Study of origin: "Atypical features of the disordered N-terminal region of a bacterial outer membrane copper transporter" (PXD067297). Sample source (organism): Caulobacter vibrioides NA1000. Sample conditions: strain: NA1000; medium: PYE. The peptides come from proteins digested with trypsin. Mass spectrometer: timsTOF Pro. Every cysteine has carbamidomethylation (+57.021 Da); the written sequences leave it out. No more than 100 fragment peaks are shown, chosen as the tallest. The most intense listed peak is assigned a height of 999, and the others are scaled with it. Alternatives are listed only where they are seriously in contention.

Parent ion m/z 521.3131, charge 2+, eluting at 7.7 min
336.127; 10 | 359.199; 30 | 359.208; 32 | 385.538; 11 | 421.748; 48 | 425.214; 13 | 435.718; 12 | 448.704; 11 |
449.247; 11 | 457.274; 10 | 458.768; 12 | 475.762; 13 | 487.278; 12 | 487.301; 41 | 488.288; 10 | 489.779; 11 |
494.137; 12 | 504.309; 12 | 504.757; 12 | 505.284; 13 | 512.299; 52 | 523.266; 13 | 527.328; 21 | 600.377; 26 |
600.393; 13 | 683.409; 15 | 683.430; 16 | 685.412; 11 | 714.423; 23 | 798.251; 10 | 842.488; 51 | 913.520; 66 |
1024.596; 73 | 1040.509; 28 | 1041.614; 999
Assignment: KAGANLKPSR (0.99)
Mods: none
Explained intensity: 78%
Cleavages seen: 6 of 9
Protein's organism: Caulobacter vibrioides
Observed mass: 1040.612 Da
Peak identities:
1041.614 p
913.520 y9
512.299 p-18^2
842.488 y8
421.748 y8^2
487.301 y4
359.208 y3
600.377 y5
714.423 y6
683.430 b7
425.214 b5-17